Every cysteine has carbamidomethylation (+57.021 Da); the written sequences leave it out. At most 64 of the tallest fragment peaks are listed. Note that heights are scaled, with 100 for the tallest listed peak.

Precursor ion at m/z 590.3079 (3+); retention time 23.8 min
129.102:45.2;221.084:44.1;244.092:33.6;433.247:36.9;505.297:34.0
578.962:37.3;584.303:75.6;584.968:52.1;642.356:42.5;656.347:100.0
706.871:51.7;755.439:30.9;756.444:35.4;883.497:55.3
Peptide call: QDLTGEEIQLHLTSGK
Est. probability: 85%
Other candidates: nothing close
Mods: none; Explained intensity: 75%; Bonds covered: 7 of 15; Precursor neutral mass: 1767.902 Da; Order not fixed by the main ion series: Q1-D2, G5-I8, L12-K16
Peak identities:
656.347 → y12++
584.303 → precursor-H2O+++
883.497 → y8
706.871 → y13++
129.102 → y1-H2O
642.356 → y6
433.247 → y8-H2O++
505.297 → y5
244.092 → b2
755.439 → y7

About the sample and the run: Sample conditions: material: biological traces on historical clothing; extract: SDS-PAGE single band, trypsin digest. The enzyme used for digestion was trypsin. The peptides were measured on Orbitrap Astral.